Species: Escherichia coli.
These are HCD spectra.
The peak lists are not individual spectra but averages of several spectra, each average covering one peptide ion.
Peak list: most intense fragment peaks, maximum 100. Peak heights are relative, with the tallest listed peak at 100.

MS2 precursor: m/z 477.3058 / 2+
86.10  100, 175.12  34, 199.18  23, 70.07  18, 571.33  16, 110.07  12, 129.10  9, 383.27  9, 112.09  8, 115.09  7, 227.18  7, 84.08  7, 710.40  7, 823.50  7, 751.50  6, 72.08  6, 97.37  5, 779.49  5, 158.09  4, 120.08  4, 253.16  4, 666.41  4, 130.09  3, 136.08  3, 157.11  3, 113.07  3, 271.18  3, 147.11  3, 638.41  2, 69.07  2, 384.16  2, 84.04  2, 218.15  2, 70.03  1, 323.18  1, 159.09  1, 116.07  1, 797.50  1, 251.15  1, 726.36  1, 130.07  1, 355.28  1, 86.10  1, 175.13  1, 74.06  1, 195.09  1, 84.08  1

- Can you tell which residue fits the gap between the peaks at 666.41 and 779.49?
  The two peaks differ by 113.08; this matches leucine or isoleucine (L/I), residue mass 113.08.

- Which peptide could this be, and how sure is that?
  ILRPWLR (confidence 0.95)

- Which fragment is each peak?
  70.07 -> imm. P, 86.10 -> imm. L/I, 112.09 -> imm. R-17, 157.11 -> y1-18, 158.09 -> y1-17, 159.09 -> imm. W, 175.12 -> y1, 199.18 -> a2, 227.18 -> b2, 271.18 -> y2-17, 355.28 -> a3, 383.27 -> b3, 571.33 -> y4, 638.41 -> a5, 666.41 -> b5, 710.40 -> y5-17, 751.50 -> a6, 779.49 -> b6, 823.50 -> y6-17